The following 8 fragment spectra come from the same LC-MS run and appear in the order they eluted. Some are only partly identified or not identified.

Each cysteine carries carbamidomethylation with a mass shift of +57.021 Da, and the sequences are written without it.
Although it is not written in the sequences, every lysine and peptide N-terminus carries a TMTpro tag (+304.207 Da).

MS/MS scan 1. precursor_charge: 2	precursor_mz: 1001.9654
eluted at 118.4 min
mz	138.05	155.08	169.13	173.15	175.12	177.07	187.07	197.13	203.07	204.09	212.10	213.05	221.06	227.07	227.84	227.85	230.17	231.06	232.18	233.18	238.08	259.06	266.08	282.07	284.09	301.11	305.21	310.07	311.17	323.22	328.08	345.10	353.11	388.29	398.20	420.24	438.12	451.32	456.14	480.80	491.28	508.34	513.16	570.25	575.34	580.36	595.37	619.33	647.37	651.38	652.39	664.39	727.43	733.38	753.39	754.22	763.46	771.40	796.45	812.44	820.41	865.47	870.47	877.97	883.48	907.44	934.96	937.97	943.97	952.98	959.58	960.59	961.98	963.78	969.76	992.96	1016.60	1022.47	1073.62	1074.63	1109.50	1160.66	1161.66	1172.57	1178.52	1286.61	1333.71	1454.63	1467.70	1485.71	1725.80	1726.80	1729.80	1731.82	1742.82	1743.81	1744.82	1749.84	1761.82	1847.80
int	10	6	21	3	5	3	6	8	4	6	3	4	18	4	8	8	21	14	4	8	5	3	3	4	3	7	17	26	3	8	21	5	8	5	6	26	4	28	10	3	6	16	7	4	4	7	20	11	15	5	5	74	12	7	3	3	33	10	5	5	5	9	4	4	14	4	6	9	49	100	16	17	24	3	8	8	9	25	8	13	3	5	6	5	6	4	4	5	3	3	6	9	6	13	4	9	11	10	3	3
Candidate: DAQNSSDSS[Phospho]FEK - high
Elemental formula: C68[13C]14H130N17[15N]4O34P | Theoretical neutral mass: 2001.9178 Da | Source protein: ATPase family AAA domain-containing protein 2 (ATAD2, Q6PL18) | Precursor neutral mass: 2001.916 Da
Ions assigned:
ion	m/z
whole tag	305.21
b1	420.24
y1	451.32
b2	491.28
y2	580.36
b3	619.33
y3	727.43
b4	733.38
y4-H3PO4	796.45
b5	820.41
y5-H3PO4	883.48
b6	907.44
precursor-H3PO4++	952.98
precursor-H2O++	992.96
b7	1022.47
b8	1109.50
y8-H3PO4	1172.57
b9-H3PO4	1178.52
y9-H3PO4	1286.61
b11-H3PO4	1454.63
y11-H3PO4	1485.71

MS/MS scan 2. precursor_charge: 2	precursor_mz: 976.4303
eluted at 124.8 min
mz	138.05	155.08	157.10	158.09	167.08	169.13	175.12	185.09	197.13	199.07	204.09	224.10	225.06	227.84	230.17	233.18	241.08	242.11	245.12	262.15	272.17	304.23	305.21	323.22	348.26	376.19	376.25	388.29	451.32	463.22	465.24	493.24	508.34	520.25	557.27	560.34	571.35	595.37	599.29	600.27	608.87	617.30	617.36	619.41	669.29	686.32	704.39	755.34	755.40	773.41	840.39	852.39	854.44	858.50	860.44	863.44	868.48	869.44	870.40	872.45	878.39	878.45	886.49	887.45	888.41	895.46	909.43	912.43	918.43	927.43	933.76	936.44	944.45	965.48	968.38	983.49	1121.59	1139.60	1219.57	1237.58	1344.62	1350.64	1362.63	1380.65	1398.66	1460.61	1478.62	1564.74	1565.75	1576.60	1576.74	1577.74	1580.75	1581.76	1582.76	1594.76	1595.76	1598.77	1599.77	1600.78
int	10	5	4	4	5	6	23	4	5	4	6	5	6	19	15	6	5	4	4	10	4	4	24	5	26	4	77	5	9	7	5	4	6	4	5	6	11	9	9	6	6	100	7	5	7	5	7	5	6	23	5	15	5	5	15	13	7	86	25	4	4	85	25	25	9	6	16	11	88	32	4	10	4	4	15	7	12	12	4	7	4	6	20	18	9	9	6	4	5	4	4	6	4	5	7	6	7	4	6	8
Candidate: APSGSS[Phospho]LPSS[Phospho]PGSNSR - fairly high
Elemental formula: C67[13C]7H125N21[15N]2O34P2 | Theoretical neutral mass: 1950.8410 Da | Source protein: BTB/POZ domain-containing protein 9 (BTBD9, Q96Q07) | Precursor neutral mass: 1950.846 Da
Ions assigned:
ion	m/z
y1-NH3	158.09
y1	175.12
internal-PSG-H2O	224.10
internal-PSG	242.11
y2-NH3	245.12
y2	262.15
whole tag	305.21
a1	348.26
y3	376.19
b1	376.25
y4	463.22
y5	520.25
b3	560.34
y6-H2O	599.29
y6-NH3	600.27
y6	617.30
b4	617.36
y7-H3PO4	686.32
b5	704.39
b6-H3PO4	773.41
y9-H3PO4	870.40
b7-H3PO4	886.49
precursor-H3PO4++	927.43
y9	968.38
y10-H3PO4	983.49
b10-H3PO4	1237.58
y15-H3PO4	1478.62
y15	1576.60

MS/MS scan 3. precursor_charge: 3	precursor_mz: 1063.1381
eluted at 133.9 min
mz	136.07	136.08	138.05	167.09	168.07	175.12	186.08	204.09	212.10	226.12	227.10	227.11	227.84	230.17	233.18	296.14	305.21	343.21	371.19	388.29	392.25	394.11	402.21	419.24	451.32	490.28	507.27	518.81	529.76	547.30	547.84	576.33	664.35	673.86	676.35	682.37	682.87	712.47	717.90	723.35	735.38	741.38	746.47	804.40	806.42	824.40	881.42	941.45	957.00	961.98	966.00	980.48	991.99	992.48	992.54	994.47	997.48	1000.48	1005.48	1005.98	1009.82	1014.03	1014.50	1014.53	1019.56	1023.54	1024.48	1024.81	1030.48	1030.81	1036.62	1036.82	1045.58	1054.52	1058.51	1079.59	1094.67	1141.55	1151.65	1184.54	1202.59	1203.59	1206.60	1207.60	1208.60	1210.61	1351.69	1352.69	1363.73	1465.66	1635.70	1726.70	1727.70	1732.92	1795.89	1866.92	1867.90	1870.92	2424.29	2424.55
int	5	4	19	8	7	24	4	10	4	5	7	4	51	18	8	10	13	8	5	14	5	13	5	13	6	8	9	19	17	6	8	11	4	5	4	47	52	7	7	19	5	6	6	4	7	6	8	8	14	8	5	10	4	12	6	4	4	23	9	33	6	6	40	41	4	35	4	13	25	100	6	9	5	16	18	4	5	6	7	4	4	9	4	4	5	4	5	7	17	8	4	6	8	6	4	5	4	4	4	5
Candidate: SDTDTGVCS[Phospho]GTDEDPDDKNAPFR - medium; alternatively SDTDTGVCSGT[Phospho]DEDPDDKNAPFR - very low
Same sequence; the site is what is uncertain.
Source protein: WD repeat-containing protein 44 (WDR44, Q5JSH3) | Precursor neutral mass: 3186.392 Da
Ions assigned for the first candidate:
ion	m/z
y1	175.12
whole tag	305.21
b1	392.25
y3-NH3	402.21
y3	419.24
y4	490.28
b2	507.27
y6++	518.81
y7++	576.33
y9-NH3++	673.86
y9++	682.37
y9++ 13C	682.87
b4	723.35
y11++	804.40
b5	824.40
b6	881.42
b7	980.48
precursor-H3PO4+++	1030.48
y6	1036.62
y7	1151.65
y9	1363.73
b14-H3PO4	1726.70
b14-H3PO4 13C	1727.70

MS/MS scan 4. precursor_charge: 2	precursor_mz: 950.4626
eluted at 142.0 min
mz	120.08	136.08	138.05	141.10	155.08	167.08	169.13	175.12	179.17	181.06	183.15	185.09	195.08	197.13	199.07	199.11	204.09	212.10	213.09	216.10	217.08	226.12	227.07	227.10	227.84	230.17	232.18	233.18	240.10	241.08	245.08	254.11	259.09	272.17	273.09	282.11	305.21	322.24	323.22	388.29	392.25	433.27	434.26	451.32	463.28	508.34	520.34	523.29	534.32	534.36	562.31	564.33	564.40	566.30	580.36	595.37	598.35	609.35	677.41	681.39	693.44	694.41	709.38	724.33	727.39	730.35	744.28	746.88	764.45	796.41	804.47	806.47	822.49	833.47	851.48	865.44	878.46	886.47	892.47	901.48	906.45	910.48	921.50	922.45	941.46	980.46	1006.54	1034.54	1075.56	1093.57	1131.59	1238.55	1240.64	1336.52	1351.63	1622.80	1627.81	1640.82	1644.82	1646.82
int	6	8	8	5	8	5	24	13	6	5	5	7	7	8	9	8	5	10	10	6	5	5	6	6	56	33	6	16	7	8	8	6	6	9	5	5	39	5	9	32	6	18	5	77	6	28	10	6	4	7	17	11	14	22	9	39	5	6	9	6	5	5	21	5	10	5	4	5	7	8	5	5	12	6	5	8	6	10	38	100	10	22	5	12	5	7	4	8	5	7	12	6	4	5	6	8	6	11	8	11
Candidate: QEFSS[Phospho]DEEIK - high
Elemental formula: C67[13C]14H129N14[15N]4O31P | Theoretical neutral mass: 1898.9160 Da | Source protein: Rho GTPase-activating protein 11A (ARHGAP11A, Q6P4F7) | Precursor neutral mass: 1898.911 Da
Ions assigned:
ion	m/z
immonium F	120.08
whole tag	305.21
b1	433.27
y1	451.32
a2	534.32
b2	562.31
y2	564.40
a3	681.39
y3	693.44
b3	709.38
b4	796.41
y4-H2O	804.47
y4	822.49
b5-H3PO4	865.44
precursor-H3PO4++	901.48
precursor-H2O++	941.46
b6-H3PO4	980.46
y6-H3PO4	1006.54
y7-H3PO4	1093.57
b8-H3PO4	1238.55
y8-H3PO4	1240.64
b8	1336.52
b9-H3PO4	1351.63

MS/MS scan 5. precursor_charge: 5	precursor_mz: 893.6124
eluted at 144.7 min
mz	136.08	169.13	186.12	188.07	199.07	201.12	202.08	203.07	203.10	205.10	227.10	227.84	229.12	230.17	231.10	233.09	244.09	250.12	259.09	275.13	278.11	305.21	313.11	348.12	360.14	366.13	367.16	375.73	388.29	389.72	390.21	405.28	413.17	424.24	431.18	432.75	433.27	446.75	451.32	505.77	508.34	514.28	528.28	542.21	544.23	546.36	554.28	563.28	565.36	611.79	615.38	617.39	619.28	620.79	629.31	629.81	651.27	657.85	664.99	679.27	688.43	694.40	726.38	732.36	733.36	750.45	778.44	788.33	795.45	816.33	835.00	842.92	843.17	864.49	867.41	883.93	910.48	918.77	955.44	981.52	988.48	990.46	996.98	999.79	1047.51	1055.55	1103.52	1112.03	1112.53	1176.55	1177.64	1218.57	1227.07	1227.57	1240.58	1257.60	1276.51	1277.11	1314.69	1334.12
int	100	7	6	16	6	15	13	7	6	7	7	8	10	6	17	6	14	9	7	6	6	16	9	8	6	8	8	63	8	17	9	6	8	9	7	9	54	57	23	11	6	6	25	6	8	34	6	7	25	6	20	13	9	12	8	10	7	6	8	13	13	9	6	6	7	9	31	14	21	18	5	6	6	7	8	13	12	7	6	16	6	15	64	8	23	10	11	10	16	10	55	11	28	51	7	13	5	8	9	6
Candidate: QIS[Phospho]YNYSDLDQSNVTEETPEGEEHHPVADTENK - high
Elemental formula: C174[13C]14H286N45[15N]4O74P | Theoretical neutral mass: 4463.0211 Da | Source protein: SERPINE1 mRNA-binding protein 1 (SERBP1, Q8NC51) | Precursor neutral mass: 4463.026 Da
Ions assigned:
ion	m/z
immonium Y	136.08
internal-VT	201.12
internal-SN	202.08
internal-SD	203.07
internal-TE-CO	203.10
internal-PE	227.10
internal-DL	229.12
internal-TE	231.10
internal-DQ	244.09
internal-YN-CO	250.12
internal-EE	259.09
internal-HH	275.13
internal-YN	278.11
whole tag	305.21
internal-YSD-H2O	348.12
internal-TEE	360.14
internal-YSD	366.13
a1	405.28
internal-PEGE	413.17
internal-SDLD	431.18
b1	433.27
y1	451.32
internal-PEGEE	542.21
b2	546.36
y2	565.36
b3-H3PO4	615.38
y9++	657.85
y15+++	664.99
internal-PEGEEH	679.27
y3	694.40
y10++	726.38
b4-H3PO4	778.44
y4	795.45
y13++	883.93
y5	910.48
y6	981.52
y15-NH3++	988.48
b5	990.46
y15++	996.98
y16++	1047.51
b6-H3PO4	1055.55
y17-NH3++	1103.52
y17++	1112.03
y17++ 13C	1112.53
y18++	1176.55
y8	1177.64
y19++	1227.07
y19++ 13C	1227.57
b8-H3PO4	1257.60
y9	1314.69

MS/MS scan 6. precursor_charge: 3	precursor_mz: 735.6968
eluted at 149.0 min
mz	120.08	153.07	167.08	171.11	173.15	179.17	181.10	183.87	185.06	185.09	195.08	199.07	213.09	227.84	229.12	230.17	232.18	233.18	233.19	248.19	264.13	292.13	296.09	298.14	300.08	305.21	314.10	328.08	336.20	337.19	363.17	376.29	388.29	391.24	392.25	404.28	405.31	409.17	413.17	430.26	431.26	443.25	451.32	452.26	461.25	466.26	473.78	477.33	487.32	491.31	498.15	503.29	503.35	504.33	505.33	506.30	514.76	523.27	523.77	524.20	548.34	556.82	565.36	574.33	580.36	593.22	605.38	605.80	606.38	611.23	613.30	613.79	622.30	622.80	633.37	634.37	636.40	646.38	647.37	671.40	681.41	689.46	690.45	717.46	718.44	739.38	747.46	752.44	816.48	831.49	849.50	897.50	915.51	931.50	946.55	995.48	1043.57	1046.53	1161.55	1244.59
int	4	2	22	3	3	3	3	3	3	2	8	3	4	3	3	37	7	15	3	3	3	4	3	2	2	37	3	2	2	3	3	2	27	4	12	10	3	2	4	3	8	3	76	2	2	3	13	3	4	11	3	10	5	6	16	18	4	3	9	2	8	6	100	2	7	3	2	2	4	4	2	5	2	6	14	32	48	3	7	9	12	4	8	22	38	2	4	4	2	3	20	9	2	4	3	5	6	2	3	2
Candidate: VSPT[Phospho]PEPS[Phospho]PPATEK - high
Elemental formula: C79[13C]14H153N17[15N]4O35P2 | Theoretical neutral mass: 2204.0664 Da | Source protein: APC membrane recruitment protein 1 (AMER1, Q5JTC6) | Precursor neutral mass: 2204.069 Da
Ions assigned:
ion	m/z
whole tag	305.21
a1	376.29
b1	404.28
y1	451.32
y6++	473.78
b2	491.31
y8-H3PO4++	556.82
y2	580.36
y8++	605.80
b4-H3PO4	671.40
y3	681.41
y4	752.44
y5-H2O	831.49
y5	849.50
b6-H3PO4	897.50
y6	946.55
b6	995.48
b8-H3PO4	1161.55

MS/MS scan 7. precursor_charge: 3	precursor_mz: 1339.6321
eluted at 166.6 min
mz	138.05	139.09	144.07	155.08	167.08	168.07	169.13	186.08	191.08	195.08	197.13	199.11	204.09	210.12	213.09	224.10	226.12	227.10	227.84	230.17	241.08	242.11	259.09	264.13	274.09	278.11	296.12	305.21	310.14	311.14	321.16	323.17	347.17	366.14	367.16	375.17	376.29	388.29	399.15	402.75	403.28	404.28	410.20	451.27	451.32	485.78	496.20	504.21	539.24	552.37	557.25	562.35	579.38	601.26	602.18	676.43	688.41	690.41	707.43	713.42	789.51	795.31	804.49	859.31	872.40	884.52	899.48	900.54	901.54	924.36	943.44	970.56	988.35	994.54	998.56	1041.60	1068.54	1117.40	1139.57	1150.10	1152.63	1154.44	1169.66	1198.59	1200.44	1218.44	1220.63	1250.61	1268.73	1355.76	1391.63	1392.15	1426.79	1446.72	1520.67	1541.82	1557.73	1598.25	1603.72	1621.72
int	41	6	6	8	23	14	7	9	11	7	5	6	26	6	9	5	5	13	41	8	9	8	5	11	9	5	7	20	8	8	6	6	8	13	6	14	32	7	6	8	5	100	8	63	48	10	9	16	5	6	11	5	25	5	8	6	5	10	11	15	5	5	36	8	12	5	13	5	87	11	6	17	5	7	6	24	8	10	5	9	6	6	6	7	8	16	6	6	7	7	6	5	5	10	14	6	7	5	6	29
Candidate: VPPDGESM[Oxidation]EEETPGSSVESLDASVQAS[Phospho]PPQQK - high
Elemental formula: C153[13C]14H269N38[15N]4O67PS | Theoretical neutral mass: 4015.8743 Da | Precursor neutral mass: 4015.874 Da
Ions assigned:
ion	m/z
internal-PG	155.08
internal-TP	199.11
internal-PD	213.09
internal-PGS-H2O	224.10
internal-PQ	226.12
internal-EE-H2O	241.08
internal-PGS	242.11
internal-EE	259.09
whole tag	305.21
internal-PPD	310.14
internal-PPQ	323.17
internal-PPDG	367.16
a1	376.29
internal-PDGE	399.15
y4++	402.75
b1	404.28
y5++	451.27
y1	451.32
y6-H3PO4++	485.78
internal-PPDGE	496.20
internal-PGSSVE	557.25
y2-NH3	562.35
y2	579.38
y3-NH3	690.41
y3	707.43
b4	713.42
y4	804.49
y5-NH3	884.52
b6	899.48
y5	901.54
y6-H3PO4	970.56
y7-H3PO4	1041.60
y6	1068.54
y7	1139.57
y8-H3PO4	1169.66
y20++	1198.59
y8-NH3	1250.61
y9-H3PO4	1268.73
y10-H3PO4	1355.76
b10	1391.63
y11-H3PO4	1426.79
b11	1520.67
y12-H3PO4	1541.82
b12-CH4SO	1557.73
b12-H2O	1603.72
b12	1621.72

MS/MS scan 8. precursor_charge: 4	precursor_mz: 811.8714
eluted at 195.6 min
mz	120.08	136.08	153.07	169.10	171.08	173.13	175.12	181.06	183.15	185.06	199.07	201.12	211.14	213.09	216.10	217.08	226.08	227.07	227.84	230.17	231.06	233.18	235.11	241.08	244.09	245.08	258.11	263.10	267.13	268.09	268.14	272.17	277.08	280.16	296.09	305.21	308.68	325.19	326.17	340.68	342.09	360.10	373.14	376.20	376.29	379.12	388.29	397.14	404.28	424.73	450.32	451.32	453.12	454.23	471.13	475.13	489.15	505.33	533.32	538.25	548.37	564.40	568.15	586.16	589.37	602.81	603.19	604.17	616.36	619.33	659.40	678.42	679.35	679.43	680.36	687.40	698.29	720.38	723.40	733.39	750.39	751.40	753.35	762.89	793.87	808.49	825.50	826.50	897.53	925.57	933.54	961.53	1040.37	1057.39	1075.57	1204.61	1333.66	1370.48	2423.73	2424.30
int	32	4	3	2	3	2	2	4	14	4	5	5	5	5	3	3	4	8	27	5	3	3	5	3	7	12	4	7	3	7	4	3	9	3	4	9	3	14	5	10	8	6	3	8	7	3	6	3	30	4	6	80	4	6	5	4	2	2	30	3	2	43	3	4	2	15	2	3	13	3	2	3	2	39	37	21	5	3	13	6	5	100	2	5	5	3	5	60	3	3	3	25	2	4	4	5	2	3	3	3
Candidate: VEM[Oxidation]APLNEEDDEDEDS[Phospho]TVFDIK - medium; alternatively VEM[Oxidation]APLNEEDDEDEDST[Phospho]VFDIK - very low
Same sequence; the site is what is uncertain.
Source protein: Membrane protein FAM174B (FAM174B, Q3ZCQ3) | Precursor neutral mass: 3243.456 Da
Ions assigned for the first candidate:
ion	m/z
immonium F	120.08
internal-AP	169.10
internal-TV-CO	173.13
internal-PL-CO	183.15
internal-TV	201.12
internal-PL	211.14
internal-NE-CO	216.10
internal-ED-CO	217.08
internal-NE-H2O	226.08
internal-ED-H2O	227.07
internal-DD	231.06
internal-FD-CO	235.11
internal-NE	244.09
internal-ED	245.08
internal-FD	263.10
internal-EM[Oxidation]	277.08
whole tag	305.21
internal-PLN	325.19
internal-EDD-H2O	342.09
internal-EDD	360.10
internal-NEE	373.14
a1	376.29
b1	404.28
y1	451.32
internal-PLNE	454.23
internal-DDED	475.13
internal-EEDD	489.15
a2	505.33
b2	533.32
y2	564.40
b3-CH4SO	616.36
y3	679.43
b3	680.36
b4-CH4SO	687.40
internal-PLNEED	698.29
a4	723.40
b4-H2O	733.39
b4	751.40
y4-H2O	808.49
y4	826.50
b6-CH4SO	897.53
y5	925.57
a6	933.54
b6	961.53
b7	1075.57
b8	1204.61
b9	1333.66

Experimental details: In terms of species, the sample is from Homo sapiens. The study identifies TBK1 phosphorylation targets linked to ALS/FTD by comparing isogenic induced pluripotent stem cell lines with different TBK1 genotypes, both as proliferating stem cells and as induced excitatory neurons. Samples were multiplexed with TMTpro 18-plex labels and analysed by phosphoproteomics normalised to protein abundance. Sample details: method: TMTpro 18-plex, Orbitrap HCD MS2. The proteins underwent trypsin digestion. The fragmentation method was HCD.